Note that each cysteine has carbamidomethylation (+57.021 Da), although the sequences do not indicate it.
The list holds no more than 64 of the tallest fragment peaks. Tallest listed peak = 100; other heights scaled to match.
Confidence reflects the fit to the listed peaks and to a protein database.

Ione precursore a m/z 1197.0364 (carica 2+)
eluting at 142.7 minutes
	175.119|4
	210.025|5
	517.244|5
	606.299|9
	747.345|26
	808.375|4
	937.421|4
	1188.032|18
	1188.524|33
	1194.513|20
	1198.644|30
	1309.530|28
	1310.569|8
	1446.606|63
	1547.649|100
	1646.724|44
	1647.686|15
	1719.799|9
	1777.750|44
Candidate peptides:
#1 VGVTCVMVTHDQEEAMTMAQR 99%
Modifications: only the fixed ones | Formula: C96H161N29O34S4 | Error: -2.6 ppm | Neutral mass: 2392.058 Da
Peak annotations:
mz,ion
175.119,y1
517.244,b5
606.299,y5
747.345,b7
808.375,y7
937.421,y8
1188.032,parent-H2O++
1188.524,parent-NH3++
1194.513,y10
1309.530,y11
1310.569,b12-NH3
1446.606,y12
1547.649,y13
1646.724,y14
1777.750,y15

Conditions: The sample originates from Pseudomonas putida KT2440. Experimental condition: strain: PaW85 (KT2440 isogenic); material: whole cells; genotype: truA deletion; medium: M9 glucose + casamino acids; time: mid-log phase. Digestion enzyme: trypsin. The instrument was LTQ Orbitrap XL.